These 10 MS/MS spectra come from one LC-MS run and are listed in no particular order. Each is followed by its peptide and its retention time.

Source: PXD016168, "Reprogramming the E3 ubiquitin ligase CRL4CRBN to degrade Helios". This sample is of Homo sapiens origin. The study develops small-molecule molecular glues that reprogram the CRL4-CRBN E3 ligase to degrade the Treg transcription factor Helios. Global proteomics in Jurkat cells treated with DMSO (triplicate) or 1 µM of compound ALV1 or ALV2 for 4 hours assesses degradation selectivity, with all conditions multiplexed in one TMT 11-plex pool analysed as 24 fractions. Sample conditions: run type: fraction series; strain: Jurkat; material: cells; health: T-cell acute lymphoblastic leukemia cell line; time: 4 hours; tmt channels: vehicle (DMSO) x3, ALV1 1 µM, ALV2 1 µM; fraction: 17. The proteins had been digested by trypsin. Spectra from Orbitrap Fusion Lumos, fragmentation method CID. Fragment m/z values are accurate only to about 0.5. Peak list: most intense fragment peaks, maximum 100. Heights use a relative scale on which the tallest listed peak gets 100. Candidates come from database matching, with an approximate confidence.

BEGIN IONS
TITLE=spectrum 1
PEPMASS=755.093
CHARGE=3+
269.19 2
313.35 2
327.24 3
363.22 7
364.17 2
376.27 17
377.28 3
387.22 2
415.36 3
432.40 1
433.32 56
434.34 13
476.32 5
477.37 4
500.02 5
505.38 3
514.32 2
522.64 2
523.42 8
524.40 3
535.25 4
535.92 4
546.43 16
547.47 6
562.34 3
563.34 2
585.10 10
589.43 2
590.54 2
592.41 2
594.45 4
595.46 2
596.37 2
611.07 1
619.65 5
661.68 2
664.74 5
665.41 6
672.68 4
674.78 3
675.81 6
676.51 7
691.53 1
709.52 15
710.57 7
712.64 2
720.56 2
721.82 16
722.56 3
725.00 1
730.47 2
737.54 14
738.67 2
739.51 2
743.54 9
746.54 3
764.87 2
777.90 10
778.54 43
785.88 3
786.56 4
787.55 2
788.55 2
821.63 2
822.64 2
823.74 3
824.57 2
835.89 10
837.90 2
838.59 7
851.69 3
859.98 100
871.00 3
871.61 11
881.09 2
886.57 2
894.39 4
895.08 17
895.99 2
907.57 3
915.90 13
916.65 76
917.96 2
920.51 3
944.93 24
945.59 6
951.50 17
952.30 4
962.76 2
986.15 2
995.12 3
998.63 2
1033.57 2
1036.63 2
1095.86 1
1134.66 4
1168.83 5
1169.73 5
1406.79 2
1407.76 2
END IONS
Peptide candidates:
  [TMT6plex]-NAVANNNAAVC[Carbamidomethyl]LLYLGK[TMT6plex] (99%)
Fragment assignments: {"376.27": "y1 +K[TMT6plex]", "433.32": "y2 +G", "546.43": "y3 +L", "709.52": "y4 +Y", "998.63": "b8", "585.10": "b10 2+ +AV", "721.82": "b12 2+ +C[Carbamidomethyl]L", "777.90": "b13 2+ +L", "915.90": "b15 2+ +YL", "944.93": "b16 2+ +G", "377.28": "y1 iso1", "434.34": "y2 iso1", "547.47": "y3 iso1", "710.57": "y4 iso1"}
Recorded at 170.4 min

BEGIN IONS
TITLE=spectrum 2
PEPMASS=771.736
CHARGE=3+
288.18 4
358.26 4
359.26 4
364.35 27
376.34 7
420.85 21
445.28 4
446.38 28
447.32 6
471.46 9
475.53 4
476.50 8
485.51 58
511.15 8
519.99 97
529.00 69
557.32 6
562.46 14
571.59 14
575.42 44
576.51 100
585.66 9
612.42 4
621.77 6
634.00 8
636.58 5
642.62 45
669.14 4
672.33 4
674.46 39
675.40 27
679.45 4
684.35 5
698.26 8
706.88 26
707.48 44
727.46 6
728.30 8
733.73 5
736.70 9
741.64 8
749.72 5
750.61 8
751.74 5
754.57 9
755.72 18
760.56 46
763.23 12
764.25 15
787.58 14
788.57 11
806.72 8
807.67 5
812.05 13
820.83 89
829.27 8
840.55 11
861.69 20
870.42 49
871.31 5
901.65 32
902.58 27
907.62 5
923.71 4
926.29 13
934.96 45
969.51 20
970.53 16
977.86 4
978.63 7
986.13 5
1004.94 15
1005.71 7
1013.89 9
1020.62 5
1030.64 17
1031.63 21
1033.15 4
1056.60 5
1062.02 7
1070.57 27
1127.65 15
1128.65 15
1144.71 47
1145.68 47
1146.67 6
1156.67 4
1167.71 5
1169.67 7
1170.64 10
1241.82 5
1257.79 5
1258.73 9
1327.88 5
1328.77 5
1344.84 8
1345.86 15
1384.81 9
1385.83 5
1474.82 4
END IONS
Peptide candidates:
  [TMT6plex]-GSHTDLESINENLVESALR (99%)
Fragment assignments: {"359.26": "y3 +ALR", "446.38": "y4 +S", "575.42": "y5 +E", "674.46": "y6 +V", "787.58": "y7 +L", "901.65": "y8 +N", "1030.64": "y9 +E", "1144.71": "y10 +N", "1257.79": "y11 +I", "1344.84": "y12 +S", "612.42": "b4", "727.46": "b5 +D", "364.35": "b5 2+", "840.55": "b6 +L", "420.85": "b6 2+", "485.51": "b7 2+ +E", "1056.60": "b8 +S", "529.00": "b8 2+", "1169.67": "b9 +I", "585.66": "b9 2+", "642.62": "b10 2+ +N", "706.88": "b11 2+ +E", "764.25": "b12 2+ +N", "820.83": "b13 2+ +L", "870.42": "b14 2+ +V", "934.96": "b15 2+ +E", "557.32": "y5-H2O", "1127.65": "y10-NH3", "576.51": "b9-H2O 2+", "1013.89": "b17 2+ or y18 2+", "447.32": "y4 iso1"}
Recorded at 131.5 min

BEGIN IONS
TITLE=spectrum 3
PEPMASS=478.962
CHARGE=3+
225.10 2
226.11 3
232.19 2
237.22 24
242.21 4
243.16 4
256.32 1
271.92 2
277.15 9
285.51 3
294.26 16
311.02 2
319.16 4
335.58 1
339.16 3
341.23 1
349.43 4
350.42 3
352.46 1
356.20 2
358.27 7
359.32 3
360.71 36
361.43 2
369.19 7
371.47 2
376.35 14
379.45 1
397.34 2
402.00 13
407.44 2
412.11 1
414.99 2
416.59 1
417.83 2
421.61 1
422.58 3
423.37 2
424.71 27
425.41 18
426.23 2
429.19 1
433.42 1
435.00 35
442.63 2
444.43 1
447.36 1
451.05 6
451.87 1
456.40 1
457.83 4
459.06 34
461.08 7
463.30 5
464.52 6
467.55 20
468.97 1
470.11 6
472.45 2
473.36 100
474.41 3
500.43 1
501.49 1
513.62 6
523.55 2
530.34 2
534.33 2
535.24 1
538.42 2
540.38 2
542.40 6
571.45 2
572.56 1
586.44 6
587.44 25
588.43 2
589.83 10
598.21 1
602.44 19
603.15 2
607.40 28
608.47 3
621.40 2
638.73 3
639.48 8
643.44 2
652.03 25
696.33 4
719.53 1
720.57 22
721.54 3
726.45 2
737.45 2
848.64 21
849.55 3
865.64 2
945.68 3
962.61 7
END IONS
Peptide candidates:
  [TMT6plex]-ITYLQNPK[TMT6plex] (98%)
Fragment assignments: {"376.35": "y1 +K[TMT6plex]", "473.36": "y2 +P", "237.22": "y2 2+", "587.44": "y3 +N", "294.26": "y3 2+", "414.99": "y5 2+ +LQ", "607.40": "b3 +[TMT6plex]-ITY", "720.57": "b4 +L", "360.71": "b4 2+", "848.64": "b5 +Q", "424.71": "b5 2+", "962.61": "b6 +N", "530.34": "b7 2+ +P", "474.41": "y2 iso1", "588.43": "y3 iso1", "608.47": "b3 iso1", "721.54": "b4 iso1", "849.55": "b5 iso1"}
Recorded at 81.4 min

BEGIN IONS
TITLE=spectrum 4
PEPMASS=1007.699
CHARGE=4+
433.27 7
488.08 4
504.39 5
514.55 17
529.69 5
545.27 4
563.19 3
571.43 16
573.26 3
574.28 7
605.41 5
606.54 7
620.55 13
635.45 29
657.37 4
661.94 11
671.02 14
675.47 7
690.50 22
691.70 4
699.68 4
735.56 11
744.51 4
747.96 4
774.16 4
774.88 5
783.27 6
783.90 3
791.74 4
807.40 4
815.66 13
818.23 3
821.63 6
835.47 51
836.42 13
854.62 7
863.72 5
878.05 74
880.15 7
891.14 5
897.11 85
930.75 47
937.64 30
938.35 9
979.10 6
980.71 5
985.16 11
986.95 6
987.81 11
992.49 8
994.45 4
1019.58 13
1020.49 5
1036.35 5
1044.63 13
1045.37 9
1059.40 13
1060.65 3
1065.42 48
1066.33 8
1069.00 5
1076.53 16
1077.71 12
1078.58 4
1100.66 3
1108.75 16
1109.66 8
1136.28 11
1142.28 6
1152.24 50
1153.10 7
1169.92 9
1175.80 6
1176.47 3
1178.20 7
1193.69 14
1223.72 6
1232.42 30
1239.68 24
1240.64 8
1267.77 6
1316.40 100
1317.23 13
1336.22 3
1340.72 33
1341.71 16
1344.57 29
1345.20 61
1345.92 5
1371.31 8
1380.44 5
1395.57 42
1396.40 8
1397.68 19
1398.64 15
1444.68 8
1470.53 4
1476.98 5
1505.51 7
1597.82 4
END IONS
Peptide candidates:
  [TMT6plex]-AIC[Carbamidomethyl]TC[Carbamidomethyl]PSGYTGPAC[Carbamidomethyl]SQDVDEC[Carbamidomethyl]SLGANPC[Carbamidomethyl]EHAGK[TMT6plex] (99%)
Fragment assignments: {"504.39": "y3 +AGK[TMT6plex]", "514.55": "y7 2+", "571.43": "y8 2+ +N", "635.45": "y10 2+ +GA", "735.56": "y12 2+ +SL", "815.66": "y13 2+ +C[Carbamidomethyl]", "937.64": "y15 2+ +DE", "986.95": "y16 2+ +V", "1044.63": "y17 2+ +D", "1108.75": "y18 2+ +Q", "1152.24": "y19 2+ +S", "1232.42": "y20 2+ +C[Carbamidomethyl]", "1267.77": "y21 2+ +A", "1316.40": "y22 2+ +P", "878.05": "y22 3+", "1344.57": "y23 2+ +G", "897.11": "y23 3+", "1395.57": "y24 2+ +T", "930.75": "y24 3+", "985.16": "y25 3+ +Y", "1065.42": "y28 3+ +PSG", "675.47": "b4", "835.47": "b5 +C[Carbamidomethyl]", "1019.58": "b7 +PS", "1076.53": "b8 +G", "1239.68": "b9 +Y", "620.55": "b9 2+", "1340.72": "b10 +T", "671.02": "b10 2+", "1397.68": "b11 +G", "836.42": "b5 iso1", "1020.49": "b7 iso1", "1077.71": "b8 iso1", "1240.64": "b9 iso1", "1341.71": "b10 iso1", "1398.64": "b11 iso1"}
Recorded at 86.0 min

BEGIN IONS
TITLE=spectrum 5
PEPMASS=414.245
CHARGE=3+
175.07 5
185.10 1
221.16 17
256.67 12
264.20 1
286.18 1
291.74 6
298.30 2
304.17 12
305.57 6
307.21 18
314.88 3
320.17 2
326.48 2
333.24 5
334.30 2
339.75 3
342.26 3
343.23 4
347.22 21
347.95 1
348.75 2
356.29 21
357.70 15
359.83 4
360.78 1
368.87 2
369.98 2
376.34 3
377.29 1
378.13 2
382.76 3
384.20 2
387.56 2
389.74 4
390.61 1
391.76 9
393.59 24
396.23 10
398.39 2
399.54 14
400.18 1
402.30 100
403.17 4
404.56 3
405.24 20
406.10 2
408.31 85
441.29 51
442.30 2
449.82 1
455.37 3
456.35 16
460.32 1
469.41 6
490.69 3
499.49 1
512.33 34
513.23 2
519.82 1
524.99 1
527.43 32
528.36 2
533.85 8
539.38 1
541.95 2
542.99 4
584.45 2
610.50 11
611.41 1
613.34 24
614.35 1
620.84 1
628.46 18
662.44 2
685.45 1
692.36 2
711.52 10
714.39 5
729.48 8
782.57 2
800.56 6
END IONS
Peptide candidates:
  [TMT6plex]-LIATTAHER (99%)
Fragment assignments: {"175.07": "y1 +R", "304.17": "y2 +E", "441.29": "y3 +H", "221.16": "y3 2+", "512.33": "y4 +A", "256.67": "y4 2+", "613.34": "y5 +T", "307.21": "y5 2+", "714.39": "y6 +T", "357.70": "y6 2+", "393.59": "y7 2+ +A", "343.23": "b1 +[TMT6plex]-L", "456.35": "b2 +I", "527.43": "b3 +A", "628.46": "b4 +T", "314.88": "b4 2+", "729.48": "b5 +T", "800.56": "b6 +A", "469.41": "b7 2+ +H", "533.85": "b8 2+ +E", "711.52": "b5-H2O", "356.29": "b5-H2O 2+", "782.57": "b6-H2O", "391.76": "b6-H2O 2+", "408.31": "precursor-H2O 3+", "442.30": "y3 iso1", "513.23": "y4 iso1", "528.36": "b3 iso1", "614.35": "y5 iso1"}
Recorded at 23.5 min

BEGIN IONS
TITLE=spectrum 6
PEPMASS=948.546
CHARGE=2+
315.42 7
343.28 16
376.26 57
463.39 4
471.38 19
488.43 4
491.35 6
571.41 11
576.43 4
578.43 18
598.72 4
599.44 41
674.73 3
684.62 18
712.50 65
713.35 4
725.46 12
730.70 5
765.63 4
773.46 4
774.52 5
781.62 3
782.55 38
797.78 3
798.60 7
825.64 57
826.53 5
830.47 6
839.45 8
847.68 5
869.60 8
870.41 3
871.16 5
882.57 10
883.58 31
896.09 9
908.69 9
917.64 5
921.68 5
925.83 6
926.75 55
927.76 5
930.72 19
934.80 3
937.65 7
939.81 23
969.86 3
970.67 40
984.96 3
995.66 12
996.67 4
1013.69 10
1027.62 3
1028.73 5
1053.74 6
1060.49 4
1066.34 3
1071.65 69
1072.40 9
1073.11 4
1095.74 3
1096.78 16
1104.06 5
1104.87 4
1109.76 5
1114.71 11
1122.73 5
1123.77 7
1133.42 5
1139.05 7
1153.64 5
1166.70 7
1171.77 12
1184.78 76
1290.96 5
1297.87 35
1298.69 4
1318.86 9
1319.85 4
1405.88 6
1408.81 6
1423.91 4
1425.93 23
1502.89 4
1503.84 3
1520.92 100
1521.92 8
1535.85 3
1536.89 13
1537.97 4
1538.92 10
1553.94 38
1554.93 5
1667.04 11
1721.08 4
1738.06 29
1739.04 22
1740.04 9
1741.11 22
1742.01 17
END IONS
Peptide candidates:
  [TMT6plex]-IQQILTSTGFSDK[TMT6plex] (99%)
Fragment assignments: {"376.26": "y1 +K[TMT6plex]", "491.35": "y2 +D", "578.43": "y3 +S", "725.46": "y4 +F", "782.55": "y5 +G", "883.58": "y6 +T", "970.67": "y7 +S", "1071.65": "y8 +T", "1184.78": "y9 +L", "1297.87": "y10 +I", "1425.93": "y11 +Q", "1553.94": "y12 +Q", "343.28": "b1 +[TMT6plex]-I", "471.38": "b2 +Q", "599.44": "b3 +Q", "712.50": "b4 +I", "825.64": "b5 +L", "926.75": "b6 +T", "1013.69": "b7 +S", "1114.71": "b8 +T", "1171.77": "b9 +G", "1318.86": "b10 +F", "1405.88": "b11 +S", "1520.92": "b12 +D", "1166.70": "y9-H2O", "1408.81": "y11-NH3", "1535.85": "y12-H2O", "1536.89": "y12-NH3", "908.69": "b6-H2O", "995.66": "b7-H2O", "1096.78": "b8-H2O", "1502.89": "b12-H2O", "315.42": "a1", "571.41": "a3", "684.62": "a4", "797.78": "a5", "939.81": "precursor-H2O 2+", "713.35": "b4 iso1", "826.53": "b5 iso1", "927.76": "b6 iso1", "1298.69": "y10 iso1", "1319.85": "b10 iso1", "1521.92": "b12 iso1", "1537.97": "y12-NH3 iso1", "1554.93": "y12 iso1"}
Recorded at 166.0 min

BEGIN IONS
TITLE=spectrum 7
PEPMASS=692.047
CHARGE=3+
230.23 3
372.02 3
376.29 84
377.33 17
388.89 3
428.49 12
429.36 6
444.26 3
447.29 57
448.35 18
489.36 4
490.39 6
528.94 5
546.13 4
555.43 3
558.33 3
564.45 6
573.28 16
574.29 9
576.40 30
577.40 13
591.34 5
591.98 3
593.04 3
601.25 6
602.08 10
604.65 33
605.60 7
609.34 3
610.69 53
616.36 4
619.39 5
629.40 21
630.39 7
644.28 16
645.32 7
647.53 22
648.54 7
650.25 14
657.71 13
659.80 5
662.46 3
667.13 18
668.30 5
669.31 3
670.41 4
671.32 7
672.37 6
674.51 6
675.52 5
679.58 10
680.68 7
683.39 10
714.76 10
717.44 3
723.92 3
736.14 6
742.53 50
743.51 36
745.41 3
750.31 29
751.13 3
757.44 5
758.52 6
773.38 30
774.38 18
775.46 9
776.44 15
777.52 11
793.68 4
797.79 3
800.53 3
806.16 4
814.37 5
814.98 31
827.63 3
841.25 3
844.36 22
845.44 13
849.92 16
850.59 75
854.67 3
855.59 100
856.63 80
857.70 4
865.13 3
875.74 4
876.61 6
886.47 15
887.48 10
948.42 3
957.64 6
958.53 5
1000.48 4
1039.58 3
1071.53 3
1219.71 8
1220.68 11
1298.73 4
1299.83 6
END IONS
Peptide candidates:
  [TMT6plex]-NDAVILPSC[Carbamidomethyl]VEAEAK[TMT6plex] (99%)
Fragment assignments: {"376.29": "y1 +K[TMT6plex]", "447.29": "y2 +A", "576.40": "y3 +E", "647.53": "y4 +A", "776.44": "y5 +E", "1219.71": "y9", "610.69": "y9 2+", "667.13": "y10 2+ +L", "773.38": "y12 2+ +VI", "629.40": "b4", "742.53": "b5 +I", "855.59": "b6 +L", "428.49": "b6 2+", "1039.58": "b8 +PS", "1298.73": "b10 +C[Carbamidomethyl]V", "650.25": "b10 2+", "750.31": "b12 2+ +EA", "849.92": "b14 2+ +EA", "758.52": "y5-H2O", "714.76": "b11 2+ or y11-H2O 2+", "377.33": "y1 iso1", "448.35": "y2 iso1", "577.40": "y3 iso1", "648.54": "y4 iso1"}
Recorded at 121.6 min

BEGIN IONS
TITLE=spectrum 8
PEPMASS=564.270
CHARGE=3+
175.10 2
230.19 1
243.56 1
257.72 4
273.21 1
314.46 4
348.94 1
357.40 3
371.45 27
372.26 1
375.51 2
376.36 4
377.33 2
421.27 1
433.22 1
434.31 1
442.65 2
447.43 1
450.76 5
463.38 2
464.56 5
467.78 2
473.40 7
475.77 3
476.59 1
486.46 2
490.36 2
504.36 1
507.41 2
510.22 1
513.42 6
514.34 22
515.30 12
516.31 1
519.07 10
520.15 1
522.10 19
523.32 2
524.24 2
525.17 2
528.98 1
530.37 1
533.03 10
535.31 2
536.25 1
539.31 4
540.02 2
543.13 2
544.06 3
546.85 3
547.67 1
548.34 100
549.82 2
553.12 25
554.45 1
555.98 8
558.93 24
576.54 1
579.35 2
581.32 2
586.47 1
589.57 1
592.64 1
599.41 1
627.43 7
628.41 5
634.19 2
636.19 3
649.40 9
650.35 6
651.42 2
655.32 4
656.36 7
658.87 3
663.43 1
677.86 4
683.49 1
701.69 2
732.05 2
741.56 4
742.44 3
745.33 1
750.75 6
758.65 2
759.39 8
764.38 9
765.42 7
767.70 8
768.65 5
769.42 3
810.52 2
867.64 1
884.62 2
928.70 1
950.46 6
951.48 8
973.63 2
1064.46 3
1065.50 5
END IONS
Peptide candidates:
  [TMT6plex]-FHINWDNNMDR (99%)
Fragment assignments: {"535.31": "y4", "649.40": "y5 +N", "764.38": "y6 +D", "950.46": "y7 +W", "475.77": "y7 2+", "1064.46": "y8 +N", "533.03": "y8 2+", "514.34": "b2 +[TMT6plex]-FH", "257.72": "b2 2+", "627.43": "b3 +I", "741.56": "b4 +N", "371.45": "b4 2+", "464.56": "b5 2+ +W", "522.10": "b6 2+ +D"}
Recorded at 84.2 min

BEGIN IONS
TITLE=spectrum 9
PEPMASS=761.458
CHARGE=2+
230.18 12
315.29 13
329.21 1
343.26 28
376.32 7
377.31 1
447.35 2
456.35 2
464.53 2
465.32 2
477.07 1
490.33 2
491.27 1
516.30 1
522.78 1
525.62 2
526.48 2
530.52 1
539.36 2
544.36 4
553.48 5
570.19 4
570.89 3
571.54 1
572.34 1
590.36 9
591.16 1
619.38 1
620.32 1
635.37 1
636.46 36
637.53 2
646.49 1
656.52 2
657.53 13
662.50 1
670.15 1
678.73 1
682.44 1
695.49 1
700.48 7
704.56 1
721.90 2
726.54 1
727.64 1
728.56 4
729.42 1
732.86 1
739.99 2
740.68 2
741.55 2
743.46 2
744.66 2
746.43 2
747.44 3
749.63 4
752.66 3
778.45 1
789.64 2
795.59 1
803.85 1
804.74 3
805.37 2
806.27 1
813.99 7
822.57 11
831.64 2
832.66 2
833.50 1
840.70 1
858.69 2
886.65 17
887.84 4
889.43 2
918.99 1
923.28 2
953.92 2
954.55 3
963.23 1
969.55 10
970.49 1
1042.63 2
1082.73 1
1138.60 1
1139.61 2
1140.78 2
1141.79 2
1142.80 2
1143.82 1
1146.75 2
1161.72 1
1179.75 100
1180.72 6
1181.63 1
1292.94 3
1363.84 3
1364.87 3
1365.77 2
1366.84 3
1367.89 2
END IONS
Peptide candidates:
  [TMT6plex]-IPLFGEPYK[TMT6plex] (99%)
Fragment assignments: {"376.32": "y1 +K[TMT6plex]", "636.46": "y3 +PY", "822.57": "y5 +GE", "969.55": "y6 +F", "1179.75": "y8 +PL", "590.36": "y8 2+", "343.26": "b1 +[TMT6plex]-I", "553.48": "b3 +PL", "700.48": "b4 +F", "886.65": "b6 +GE", "1146.75": "b8 +PY", "747.44": "y4-H2O", "315.29": "a1", "752.66": "precursor-H2O 2+", "377.31": "y1 iso1", "637.53": "y3 iso1", "887.84": "b6 iso1", "970.49": "y6 iso1", "1180.72": "y8 iso1"}
Recorded at 168.1 min

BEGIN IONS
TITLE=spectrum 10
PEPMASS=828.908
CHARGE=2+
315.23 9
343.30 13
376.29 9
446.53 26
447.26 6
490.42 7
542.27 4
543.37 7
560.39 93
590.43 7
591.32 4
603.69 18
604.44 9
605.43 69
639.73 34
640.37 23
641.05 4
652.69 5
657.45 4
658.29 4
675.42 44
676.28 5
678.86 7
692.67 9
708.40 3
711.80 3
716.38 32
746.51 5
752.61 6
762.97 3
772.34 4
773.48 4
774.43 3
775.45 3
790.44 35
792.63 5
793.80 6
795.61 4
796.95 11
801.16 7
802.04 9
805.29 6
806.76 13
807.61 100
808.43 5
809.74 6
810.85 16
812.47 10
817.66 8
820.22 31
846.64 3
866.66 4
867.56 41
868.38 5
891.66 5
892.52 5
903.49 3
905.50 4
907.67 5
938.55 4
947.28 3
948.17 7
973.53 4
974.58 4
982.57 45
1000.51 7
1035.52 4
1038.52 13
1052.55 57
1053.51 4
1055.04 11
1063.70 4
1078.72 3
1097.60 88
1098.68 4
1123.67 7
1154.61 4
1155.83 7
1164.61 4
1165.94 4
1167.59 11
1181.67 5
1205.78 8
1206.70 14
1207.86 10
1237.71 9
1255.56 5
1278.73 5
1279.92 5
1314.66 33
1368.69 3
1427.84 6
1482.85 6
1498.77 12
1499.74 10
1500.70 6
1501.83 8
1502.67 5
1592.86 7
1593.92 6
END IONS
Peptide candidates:
  [TMT6plex]-IFDFDDDGTLNR (99%)
Fragment assignments: {"560.39": "y5", "675.42": "y6 +D", "790.44": "y7 +D", "905.50": "y8 +D", "1052.55": "y9 +F", "1167.59": "y10 +D", "1314.66": "y11 +F", "343.30": "b1 +[TMT6plex]-I", "490.42": "b2 +F", "605.43": "b3 +D", "752.61": "b4 +F", "867.56": "b5 +D", "982.57": "b6 +D", "1097.60": "b7 +D", "1154.61": "b8 +G", "1255.56": "b9 +T", "1368.69": "b10 +L", "1482.85": "b11 +N", "543.37": "y5-NH3", "657.45": "y6-H2O", "772.34": "y7-H2O", "773.48": "y7-NH3", "1035.52": "y9-NH3", "1237.71": "b9-H2O", "315.23": "a1", "820.22": "precursor-H2O 2+", "676.28": "y6 iso1", "868.38": "b5 iso1", "1053.51": "y9 iso1", "1098.68": "b7 iso1"}
Recorded at 137.3 min